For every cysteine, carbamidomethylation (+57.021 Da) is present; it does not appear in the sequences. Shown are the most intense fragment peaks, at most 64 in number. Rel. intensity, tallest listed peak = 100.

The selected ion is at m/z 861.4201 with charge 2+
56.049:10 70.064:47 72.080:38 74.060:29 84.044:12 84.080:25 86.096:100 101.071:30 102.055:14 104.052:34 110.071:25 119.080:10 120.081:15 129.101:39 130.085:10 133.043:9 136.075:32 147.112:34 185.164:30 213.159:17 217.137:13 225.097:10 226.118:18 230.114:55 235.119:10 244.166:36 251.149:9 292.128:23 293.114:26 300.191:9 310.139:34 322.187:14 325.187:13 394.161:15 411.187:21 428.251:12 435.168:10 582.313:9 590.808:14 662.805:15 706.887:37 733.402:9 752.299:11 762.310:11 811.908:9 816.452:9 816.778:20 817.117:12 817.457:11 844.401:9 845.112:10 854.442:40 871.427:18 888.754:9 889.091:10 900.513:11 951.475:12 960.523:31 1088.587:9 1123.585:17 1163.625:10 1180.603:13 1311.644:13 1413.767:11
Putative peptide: LAHPSNLQVYGMTQY
Reliability: 0.99
Alternatives: none
Monoisotopic mass: 1720.8243 Da; Intensity explained: 46%; Backbone bonds with an ion: 7 of 14; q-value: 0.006; Protein: 2,3-bisphosphoglycerate-independent phosphoglycerate mutase (ipgm-1, G5EFZ1); Protein positions: 307-321; Cleavage: one end was not made by the enzyme; Residues the ladder does not order: L1-H3, P4-L7, Q8-V9, Q14-Y15
Interpreted peaks:
86.096 imm(L/I)
70.064 imm(P)
72.080 imm(V)
310.139 y2
104.052 imm(M)
136.075 imm(Y)
960.523 b9
101.071 imm(Q)
74.060 imm(T)
293.114 y2-NH3
110.071 imm(H)
292.128 y2-H2O
411.187 y3
1123.585 b10
394.161 y3-NH3
322.187 b3
590.808 b11++
1180.603 b11
1311.644 b12
84.044 imm(Q-NH3)
762.310 y6
733.402 b7

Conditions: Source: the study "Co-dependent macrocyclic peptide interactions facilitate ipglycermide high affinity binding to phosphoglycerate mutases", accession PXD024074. The proteins had been digested by trypsin. For these measurements the instrument was 6550 iFunnel Q-TOF LC/MS.